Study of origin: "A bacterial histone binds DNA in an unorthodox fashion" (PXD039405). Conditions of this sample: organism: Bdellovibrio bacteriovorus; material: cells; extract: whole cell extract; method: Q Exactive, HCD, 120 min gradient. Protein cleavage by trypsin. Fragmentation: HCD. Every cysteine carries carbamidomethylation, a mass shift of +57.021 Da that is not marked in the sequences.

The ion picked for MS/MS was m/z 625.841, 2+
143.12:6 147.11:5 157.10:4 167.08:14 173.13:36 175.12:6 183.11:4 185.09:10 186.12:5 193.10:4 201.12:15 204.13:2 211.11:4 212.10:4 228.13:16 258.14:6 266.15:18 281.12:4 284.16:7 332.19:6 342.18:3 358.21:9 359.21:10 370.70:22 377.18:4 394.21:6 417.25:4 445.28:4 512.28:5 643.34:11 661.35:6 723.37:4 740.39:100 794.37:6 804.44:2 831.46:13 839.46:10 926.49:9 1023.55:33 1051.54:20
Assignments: 175.12 = y(1)+ | 417.25 = y(3)+ | 643.34 = y(5)+ | 740.39 = y(6)+ | 370.70 = y(6)++ | 839.46 = y(7)+ | 926.49 = y(8)+ | 1023.55 = y(9)+ | 512.28 = y(9)++ | 228.13 = b(2)+ | 723.37 = y(6)-NH3+ | 211.11 = b(2)-NH3+ | 394.21 = b(4)-H2O+ | 157.10 = int(PS-CO) | 167.08 = int(PS-H2O) | 185.09 = int(PS) | 212.10 = int(NP) | 266.15 = int(PSV-H2O) | 284.16 = int(PSV)
Possible peptides: {"INPSVPPELER": "99%"}
Chemical formula: C55H91N15O18
Backbone bonds with an ion: 7 of 10
Order not fixed by the main ion series: I1-N2, P7-E8, L9-E10
Another precursor seems to contribute: TVGYGLSEIQGK (2+, m/z 626.33): 147.11 = y(1)+ | 201.12 = b(2)+ | 204.13 = y(2)+ | 258.14 = b(3)+ | 332.19 = y(3)+ | 445.28 = y(4)+ | 661.35 = y(6)+ | 831.46 = y(8)+ | 1051.54 = y(10)+